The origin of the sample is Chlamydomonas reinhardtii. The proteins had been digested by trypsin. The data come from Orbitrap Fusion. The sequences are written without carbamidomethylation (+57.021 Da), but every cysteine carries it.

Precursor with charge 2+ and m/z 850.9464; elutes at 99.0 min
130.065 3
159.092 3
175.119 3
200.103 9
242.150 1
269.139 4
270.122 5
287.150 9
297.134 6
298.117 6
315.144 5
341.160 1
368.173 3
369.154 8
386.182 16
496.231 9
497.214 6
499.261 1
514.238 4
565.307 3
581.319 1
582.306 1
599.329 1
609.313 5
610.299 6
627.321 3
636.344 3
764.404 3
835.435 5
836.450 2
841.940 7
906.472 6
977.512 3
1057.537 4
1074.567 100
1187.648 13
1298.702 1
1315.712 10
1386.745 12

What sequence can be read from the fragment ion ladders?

A neutral mass of 1699.878 Da follows from the precursor at m/z 850.9464 with charge 2+.

The y series goes from the C-terminus, and its starting value is water plus a proton (19.018):
y1 175.119: +156.101 = R
y 565.307: +390.188 = unidentified residues
y 636.344: +71.037 = A
y 764.404: +128.060 = Q
y 835.435: +71.031 = A
y 906.472: +71.037 = A
y 977.512: +71.040 = A
y 1074.567: +97.055 = P
y 1187.648: +113.081 = L/I
y 1315.712: +128.064 = Q
y 1386.745: +71.033 = A
Last y ion to MH+: 314.14 = a gap consistent with Q + W

b ions in order from the N-terminus, measured from a proton (1.007):
b2 315.144: +314.137 = a gap consistent with Q + W
b3 386.182: +71.038 = A
b4 514.238: +128.056 = Q
b5 627.321: +113.083 = L/I

What the steps support is (314.137 Da)AQLPAAAQA(390.188 Da)R; they leave the rest open. Read L as L or I.

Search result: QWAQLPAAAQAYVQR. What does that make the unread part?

- QW: calculated 314.138, observed 314.137
- YVQ: calculated 390.190, observed 390.188
Total: 1699.879 Da calculated, 1699.878 Da from the precursor.

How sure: very high, 99%
Annotated peaks:
imm W: 159.092
y1: 175.119
internal AQ: 200.103
internal QL: 242.150
a2: 287.150
b2-18: 297.134
b2-17: 298.117
b2: 315.144
b3-18: 368.173
b3-17: 369.154
b3: 386.182
b4-18: 496.231
b4-17: 497.214
internal WAQL: 499.261
b4: 514.238
y4: 565.307
a5: 599.329
b5-18: 609.313
b5-17: 610.299
b5: 627.321
y5: 636.344
y6: 764.404
y7: 835.435
precursor-18^2+: 841.940
y8: 906.472
y9: 977.512
y10-17: 1057.537
y10: 1074.567
y11: 1187.648
y12: 1315.712
y13: 1386.745